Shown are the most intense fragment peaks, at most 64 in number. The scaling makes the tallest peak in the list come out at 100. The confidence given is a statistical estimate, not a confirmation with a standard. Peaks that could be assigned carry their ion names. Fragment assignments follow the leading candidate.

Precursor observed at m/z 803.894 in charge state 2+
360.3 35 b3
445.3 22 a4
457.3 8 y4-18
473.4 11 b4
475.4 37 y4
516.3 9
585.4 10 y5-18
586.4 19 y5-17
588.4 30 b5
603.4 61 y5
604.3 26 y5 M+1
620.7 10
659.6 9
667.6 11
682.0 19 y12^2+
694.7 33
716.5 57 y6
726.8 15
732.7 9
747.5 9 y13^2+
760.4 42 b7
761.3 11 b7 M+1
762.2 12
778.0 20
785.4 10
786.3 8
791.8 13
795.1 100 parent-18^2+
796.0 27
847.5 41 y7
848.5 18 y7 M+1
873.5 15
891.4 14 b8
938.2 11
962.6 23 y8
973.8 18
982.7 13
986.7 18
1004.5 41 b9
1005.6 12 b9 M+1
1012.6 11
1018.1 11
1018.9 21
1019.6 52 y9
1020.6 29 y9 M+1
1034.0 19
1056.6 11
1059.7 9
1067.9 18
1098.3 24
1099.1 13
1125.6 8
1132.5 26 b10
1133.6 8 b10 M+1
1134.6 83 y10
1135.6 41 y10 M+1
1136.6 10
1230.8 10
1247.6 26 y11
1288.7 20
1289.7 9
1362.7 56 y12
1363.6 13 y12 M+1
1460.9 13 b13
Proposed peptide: LMDLDGDMIQNTIK (prob. 0.99)
Formula: C67H115N17O24S2 | Matched intensity: 69% | Backbone bonds with an ion: 11 of 13 | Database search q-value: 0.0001 | Protein: TetR family transcriptional regulator (B2M23_12545, A0AAC9W346) | Location: 186-199 | Taxon: Eubacterium limosum | Neutral mass: 1605.773 Da | Stretches of unproven order: N11-I13

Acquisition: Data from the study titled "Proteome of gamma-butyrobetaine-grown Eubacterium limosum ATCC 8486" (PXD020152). Organism(s): Eubacterium limosum. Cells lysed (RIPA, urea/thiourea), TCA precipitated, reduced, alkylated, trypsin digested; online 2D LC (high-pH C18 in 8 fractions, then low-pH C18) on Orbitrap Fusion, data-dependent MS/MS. The sample: strain: ATCC 8486; genome: CP019962.1; material: cells; treatment: gamma-butyrobetaine as growth substrate; dose: 50 mM; medium: defined anaerobic low salt medium. The digestion used trypsin. The mass spectrometer used for acquisition was Orbitrap Fusion. The fragment scans are low resolution (about ±0.5 m/z).